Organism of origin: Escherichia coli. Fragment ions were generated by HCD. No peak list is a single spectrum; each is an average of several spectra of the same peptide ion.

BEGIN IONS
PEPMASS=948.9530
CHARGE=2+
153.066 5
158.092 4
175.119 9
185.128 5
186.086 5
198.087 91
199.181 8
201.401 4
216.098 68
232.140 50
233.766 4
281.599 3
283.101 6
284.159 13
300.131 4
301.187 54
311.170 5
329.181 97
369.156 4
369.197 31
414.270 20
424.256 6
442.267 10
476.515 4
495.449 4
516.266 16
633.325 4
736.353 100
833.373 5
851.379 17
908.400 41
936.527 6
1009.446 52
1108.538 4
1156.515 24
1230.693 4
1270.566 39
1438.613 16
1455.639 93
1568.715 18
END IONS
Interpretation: GSALIGQNFTGN[+0.9840]GYFHGR (prob. 99%)
Modified residues: deamidation on N12 | Calculated monoisotopic mass: 1895.8915 Da | Explained intensity: 92% | Cleavages seen: 13 of 17
Ion assignments: y1 (175.119), y2 (232.140), y3 (369.197), y4 (516.266), y6 (736.353), y7 (851.379), y8 (908.400), y9 (1009.446), y10 (1156.515), y11 (1270.566), y13 (1455.639), y14 (1568.715), b3 (216.098), b4 (329.181), b5 (442.267), y1-NH3 (158.092), y13-NH3 (1438.613), b3-H2O (198.087), b4-H2O (311.170), b5-H2O (424.256), a4 (301.187), a5 (414.270), int AL (185.128), int GQ (186.086), int GQN (300.131)